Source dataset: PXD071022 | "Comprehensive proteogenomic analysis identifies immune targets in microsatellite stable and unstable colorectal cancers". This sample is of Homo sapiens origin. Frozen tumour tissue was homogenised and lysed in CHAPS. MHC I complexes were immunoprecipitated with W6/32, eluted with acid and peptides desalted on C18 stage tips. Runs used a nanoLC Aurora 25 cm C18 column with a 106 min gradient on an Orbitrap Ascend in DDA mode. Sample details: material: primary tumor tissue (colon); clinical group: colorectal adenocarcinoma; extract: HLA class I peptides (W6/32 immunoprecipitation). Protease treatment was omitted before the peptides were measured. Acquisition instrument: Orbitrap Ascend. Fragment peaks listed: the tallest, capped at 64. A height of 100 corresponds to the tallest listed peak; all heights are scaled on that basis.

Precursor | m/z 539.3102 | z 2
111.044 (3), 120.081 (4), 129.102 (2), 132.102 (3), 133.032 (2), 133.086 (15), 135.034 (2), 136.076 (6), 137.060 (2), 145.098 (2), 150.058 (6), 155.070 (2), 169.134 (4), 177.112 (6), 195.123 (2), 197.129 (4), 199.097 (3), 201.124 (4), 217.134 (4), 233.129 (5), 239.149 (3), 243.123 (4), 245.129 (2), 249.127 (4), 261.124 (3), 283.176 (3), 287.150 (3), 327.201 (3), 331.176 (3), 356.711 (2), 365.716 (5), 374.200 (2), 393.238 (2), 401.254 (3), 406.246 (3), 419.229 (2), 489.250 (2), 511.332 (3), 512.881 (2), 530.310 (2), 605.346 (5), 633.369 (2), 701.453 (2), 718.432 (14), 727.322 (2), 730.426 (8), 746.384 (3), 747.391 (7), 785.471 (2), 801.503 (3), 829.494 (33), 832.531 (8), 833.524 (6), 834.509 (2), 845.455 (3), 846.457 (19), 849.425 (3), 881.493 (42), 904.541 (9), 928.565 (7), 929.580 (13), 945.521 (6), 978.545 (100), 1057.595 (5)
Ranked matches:
1) VPYLRVTVM, 0.95
PTMs: none; Formula: C50H84N12O12S; Calculated monoisotopic mass: 1076.6052 Da; Error: +0.6 ppm; Intensity explained: 57%; Cleavages seen: 6 of 8; From protein: Lymphocyte transmembrane adapter 1 (LAX1, Q8IWV1); Position in protein: 69-77; Neutral mass: 1076.606 Da
Fragment matches: 136.076 imm. Y, 150.058 y1, 169.134 a2, 197.129 b2, 201.124 internal VT, 233.129 internal PY-CO, 249.127 y2, 261.124 internal PY, 406.246 b7-H2O++, 530.310 precursor-H2O++, 605.346 y5, 718.432 y6, 730.426 internal PYLRVT, 801.503 a7, 829.494 b7, 881.493 y7, 928.565 b8, 978.545 y8